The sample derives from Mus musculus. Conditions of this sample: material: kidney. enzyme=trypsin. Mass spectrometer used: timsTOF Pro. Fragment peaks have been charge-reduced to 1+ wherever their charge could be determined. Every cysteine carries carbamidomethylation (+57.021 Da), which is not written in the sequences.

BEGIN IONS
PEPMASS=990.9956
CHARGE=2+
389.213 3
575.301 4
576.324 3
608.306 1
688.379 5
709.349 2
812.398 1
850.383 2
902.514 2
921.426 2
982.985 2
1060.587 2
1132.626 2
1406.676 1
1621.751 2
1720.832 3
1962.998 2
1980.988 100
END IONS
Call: LFVSGACDASAK[hydroxyisobutyryl]LWDVR - 0.90
PTMs: hydroxyisobutyrylation on K12
Elemental formula: C88H137N23O27S
Mass error: -0.4 ppm
Explained intensity: 90%
Protein match: Guanine nucleotide-binding protein G(I)/G(S)/G(T) subunit beta-1 (Gnb1, P62874)
Position in protein: 198-214
Species: Mus musculus
Neutral mass: 1979.977 Da
Order not fixed by the main ion series: L1-F2, S4-D8, S10-A11, D15-R17
Matched peaks: 389.21 y_3; 575.30 y_4; 688.38 y_5; 850.38 b_8; 902.51 y_6; 921.43 b_9; 1060.59 y_8; 1406.68 b_13; 1621.75 y_14; 1720.83 y_15; 1980.99 parent